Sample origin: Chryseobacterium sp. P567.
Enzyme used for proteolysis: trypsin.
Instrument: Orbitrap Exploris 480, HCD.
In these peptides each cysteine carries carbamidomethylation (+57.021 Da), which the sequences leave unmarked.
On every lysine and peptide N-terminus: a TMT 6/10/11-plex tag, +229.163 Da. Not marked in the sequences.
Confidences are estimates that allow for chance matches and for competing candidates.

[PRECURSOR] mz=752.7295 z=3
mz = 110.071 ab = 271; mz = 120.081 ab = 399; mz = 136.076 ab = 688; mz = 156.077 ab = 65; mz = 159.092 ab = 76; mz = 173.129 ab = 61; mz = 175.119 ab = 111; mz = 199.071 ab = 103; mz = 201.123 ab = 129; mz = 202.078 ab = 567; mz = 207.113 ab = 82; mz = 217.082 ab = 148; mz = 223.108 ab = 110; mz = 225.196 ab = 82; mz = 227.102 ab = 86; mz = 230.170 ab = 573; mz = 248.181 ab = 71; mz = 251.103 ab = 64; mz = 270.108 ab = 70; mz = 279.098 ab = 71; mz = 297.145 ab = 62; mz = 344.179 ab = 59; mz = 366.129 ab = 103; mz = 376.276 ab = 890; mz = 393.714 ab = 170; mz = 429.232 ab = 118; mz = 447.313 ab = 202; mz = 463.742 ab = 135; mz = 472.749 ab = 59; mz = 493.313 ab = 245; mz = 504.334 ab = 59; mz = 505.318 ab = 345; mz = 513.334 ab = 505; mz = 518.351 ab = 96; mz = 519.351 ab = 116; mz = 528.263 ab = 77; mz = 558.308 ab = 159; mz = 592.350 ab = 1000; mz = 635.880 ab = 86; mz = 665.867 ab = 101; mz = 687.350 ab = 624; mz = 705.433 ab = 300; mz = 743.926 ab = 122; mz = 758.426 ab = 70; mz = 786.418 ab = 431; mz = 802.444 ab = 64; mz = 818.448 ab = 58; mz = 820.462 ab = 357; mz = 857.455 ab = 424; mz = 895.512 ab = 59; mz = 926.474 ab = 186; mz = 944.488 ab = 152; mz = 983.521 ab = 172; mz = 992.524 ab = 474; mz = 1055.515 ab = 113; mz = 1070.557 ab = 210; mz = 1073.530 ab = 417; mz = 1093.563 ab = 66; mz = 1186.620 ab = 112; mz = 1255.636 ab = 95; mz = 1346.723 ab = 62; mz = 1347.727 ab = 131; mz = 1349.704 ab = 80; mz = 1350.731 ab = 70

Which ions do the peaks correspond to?
136.076 Y immonium
173.129 internal-LS-CO
199.071 internal-SQ(+0.98)-H2O
201.123 internal-LS
217.082 internal-SQ(+0.98)
223.108 internal-SY-CO
230.170 intact tag
251.103 internal-SY
279.098 internal-YD
366.129 internal-SYD
376.276 y1
505.318 y2
558.308 b3
592.350 y3
687.350 b4
705.433 y4
758.426 a5
786.418 b5
802.444 y5-H2O
820.462 y5
857.455 b6
926.474 b7-H2O
944.488 b7
983.521 y6
1055.515 b8-H2O
1070.557 y7
1073.530 b8
1186.620 b9
1255.636 b10-H2O

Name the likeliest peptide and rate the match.
#1 VNDEVASQ(+0.98)LSYDISEK 98%

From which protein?
Ribonuclease Y (rny, A0AAD0YZQ4, Chryseobacterium indologenes), residues 481 to 496 (other genes whose proteins hold it: 1).